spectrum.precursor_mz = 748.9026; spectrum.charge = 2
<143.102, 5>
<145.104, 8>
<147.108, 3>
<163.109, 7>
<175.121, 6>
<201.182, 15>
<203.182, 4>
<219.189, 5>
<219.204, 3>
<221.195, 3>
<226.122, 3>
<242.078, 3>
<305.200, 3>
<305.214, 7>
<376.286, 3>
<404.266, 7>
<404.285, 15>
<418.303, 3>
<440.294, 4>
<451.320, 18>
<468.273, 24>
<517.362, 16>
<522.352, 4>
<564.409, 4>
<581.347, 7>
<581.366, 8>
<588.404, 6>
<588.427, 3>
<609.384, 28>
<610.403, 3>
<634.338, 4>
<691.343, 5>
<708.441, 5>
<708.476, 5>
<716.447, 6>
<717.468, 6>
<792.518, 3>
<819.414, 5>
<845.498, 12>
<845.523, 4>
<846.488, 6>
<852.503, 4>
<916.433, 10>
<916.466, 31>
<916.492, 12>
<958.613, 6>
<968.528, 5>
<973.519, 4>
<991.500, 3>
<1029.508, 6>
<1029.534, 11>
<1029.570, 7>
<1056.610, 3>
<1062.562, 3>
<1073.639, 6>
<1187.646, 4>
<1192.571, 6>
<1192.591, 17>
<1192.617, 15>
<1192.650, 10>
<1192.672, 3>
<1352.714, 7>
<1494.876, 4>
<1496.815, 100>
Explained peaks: y1+ +R at 175.121 | y6+ at 634.338 | y7+ +G at 691.343 | y8+ +Q at 819.414 | y9+ +P at 916.466 | y10+ +L at 1029.534 | b1+ +(+304.21)-Y at 468.273 | b2+ +L at 581.366 | b5-H2O+ at 845.498 | parent+ at 1496.815 | tag ion at 305.214
Best candidate: (+304.21)-YLPQGSAGLMR
Certainty: 99%
Mods: an iTRAQ 8-plex tag on the N-terminus; Formula: C59[13C]7H109N18[15N]O18S; Calculated mass: 1495.8124 Da; Precursor mass error: -14.5 ppm; Share of listed intensity explained: 38%; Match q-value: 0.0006

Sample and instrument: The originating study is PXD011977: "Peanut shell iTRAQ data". Species sampled: Arachis hypogaea. Sample conditions: run type: fraction series; material: shell; extract: high-pH reversed-phase peptide fraction; itraq channels: mixed treatment conditions. The sample was digested using trypsin. Measured on TripleTOF 5600.